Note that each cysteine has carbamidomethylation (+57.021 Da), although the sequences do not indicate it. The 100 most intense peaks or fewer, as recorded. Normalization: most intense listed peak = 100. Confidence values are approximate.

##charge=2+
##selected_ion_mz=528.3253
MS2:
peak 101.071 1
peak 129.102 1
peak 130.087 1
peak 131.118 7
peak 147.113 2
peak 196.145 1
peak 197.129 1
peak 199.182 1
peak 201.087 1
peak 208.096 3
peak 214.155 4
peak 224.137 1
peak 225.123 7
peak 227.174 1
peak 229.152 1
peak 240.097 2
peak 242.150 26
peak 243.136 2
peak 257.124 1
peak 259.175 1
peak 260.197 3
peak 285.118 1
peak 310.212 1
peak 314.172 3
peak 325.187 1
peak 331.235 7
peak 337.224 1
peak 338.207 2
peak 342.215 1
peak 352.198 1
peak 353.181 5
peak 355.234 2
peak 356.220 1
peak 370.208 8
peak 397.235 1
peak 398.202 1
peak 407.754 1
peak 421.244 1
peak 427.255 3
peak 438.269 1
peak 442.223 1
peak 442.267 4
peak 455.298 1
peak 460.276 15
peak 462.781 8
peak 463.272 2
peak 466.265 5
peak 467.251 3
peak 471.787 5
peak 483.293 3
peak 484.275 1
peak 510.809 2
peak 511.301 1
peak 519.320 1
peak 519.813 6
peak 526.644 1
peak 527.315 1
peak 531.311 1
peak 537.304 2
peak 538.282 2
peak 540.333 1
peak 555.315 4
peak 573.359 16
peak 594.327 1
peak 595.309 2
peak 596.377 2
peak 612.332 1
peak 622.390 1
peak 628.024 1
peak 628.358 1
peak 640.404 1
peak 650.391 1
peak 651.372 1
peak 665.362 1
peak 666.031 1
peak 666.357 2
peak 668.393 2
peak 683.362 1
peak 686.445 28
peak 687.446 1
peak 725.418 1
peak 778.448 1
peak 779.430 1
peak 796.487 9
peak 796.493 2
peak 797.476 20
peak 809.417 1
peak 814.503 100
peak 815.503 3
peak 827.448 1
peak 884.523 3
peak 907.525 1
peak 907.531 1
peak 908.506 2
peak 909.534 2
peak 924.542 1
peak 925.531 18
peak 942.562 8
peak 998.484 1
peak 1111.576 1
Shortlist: {"LQQLIEALK": "99%"}
Elemental formula: C48H86N12O14 | Theoretical neutral mass: 1054.6386 Da | Matched intensity: 83% | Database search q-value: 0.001
Peak assignments:
  814.50 y7
  686.45 y6
  242.15 b2
  797.48 y7-NH3
  925.53 y8-NH3
  573.36 y5
  460.28 y4
  370.21 b3
  462.78 y8-H2O²⁺
  942.56 y8
  225.12 b2-NH3
  331.24 y3
  519.81 precursor-NH3²⁺
  466.27 b4-NH3
  471.79 y8²⁺
  353.18 b3-NH3
  442.27 y4-H2O
  214.16 a2
  483.29 b4
  427.26 internal-LIEA
  314.17 internal-IEA
  260.20 y2
  815.50 y7 13C
  147.11 y1
  796.49 y7-H2O
  463.27 y8-NH3²⁺
  338.21 internal-LIE-H2O
  243.14 internal-IE
  596.38 b5
  909.53 b8
  355.23 internal-QLI
  129.10 y1-H2O
  484.28 internal-QLIE
  257.12 internal-QQ
  356.22 internal-LIE
  130.09 y1-NH3
  227.17 internal-LI
  725.42 b6
  778.45 b7-H2O
  101.07 immonium Q
  519.32 precursor-H2O²⁺
  199.18 internal-LI-CO
  779.43 b7-NH3
  224.14 b2-H2O
  407.75 y7²⁺
  687.45 y6 13C
  924.54 y8-H2O
  201.09 internal-EA
  352.20 b3-H2O
  455.30 a4
  342.22 a3

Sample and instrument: The sample analysed here came from Sus scrofa domesticus. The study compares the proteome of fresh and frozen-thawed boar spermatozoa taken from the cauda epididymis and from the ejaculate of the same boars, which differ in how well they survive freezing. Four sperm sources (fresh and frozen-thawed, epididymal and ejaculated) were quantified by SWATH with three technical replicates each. Sperm pellets extracted in urea/thiourea/CHAPS buffer, cleaned by 1D SDS-PAGE, in-gel trypsin digestion; nanoLC C18 180 min gradient on TripleTOF 5600, data-dependent acquisition for the spectral library and SWATH for quantification. Digestion was done with trypsin. Spectra were acquired on TripleTOF 5600.